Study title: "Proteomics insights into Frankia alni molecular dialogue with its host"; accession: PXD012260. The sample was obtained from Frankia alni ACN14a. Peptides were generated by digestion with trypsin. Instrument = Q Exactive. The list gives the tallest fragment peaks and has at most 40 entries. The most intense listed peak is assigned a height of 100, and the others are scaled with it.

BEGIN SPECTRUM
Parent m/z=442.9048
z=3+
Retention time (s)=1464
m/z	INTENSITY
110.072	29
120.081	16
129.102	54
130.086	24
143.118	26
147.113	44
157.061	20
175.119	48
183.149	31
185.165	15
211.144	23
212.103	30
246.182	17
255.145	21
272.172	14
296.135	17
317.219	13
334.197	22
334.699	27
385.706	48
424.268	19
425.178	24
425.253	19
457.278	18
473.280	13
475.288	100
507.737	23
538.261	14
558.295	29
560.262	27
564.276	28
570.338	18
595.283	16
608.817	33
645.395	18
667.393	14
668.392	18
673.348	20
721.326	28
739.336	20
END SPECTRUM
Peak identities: 147.113 = y1; 246.182 = y2; 317.219 = y3; 475.288 = y5; 645.395 = y7; 296.135 = b3; 425.178 = b4; 538.261 = b5; 595.283 = b6; 739.336 = b8; 129.102 = y1-H2O; 130.086 = y1-NH3; 457.278 = y5-H2O; 721.326 = b8-H2O; 110.072 = Imm-H
Match: SAHELGSGLGTAVK
Probability correct: 0.99
Modified residues: none
Formula: C56H95N17O20
Precursor mass error: -1.0 ppm
Bonds covered: 10 of 13
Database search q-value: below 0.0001
Source protein: Type I-E CRISPR-associated protein Cse2/CasB (FRAAL0454, Q0RTG9)
Protein positions: 52-65
Order not fixed by the main ion series: S1-H3, G10-T11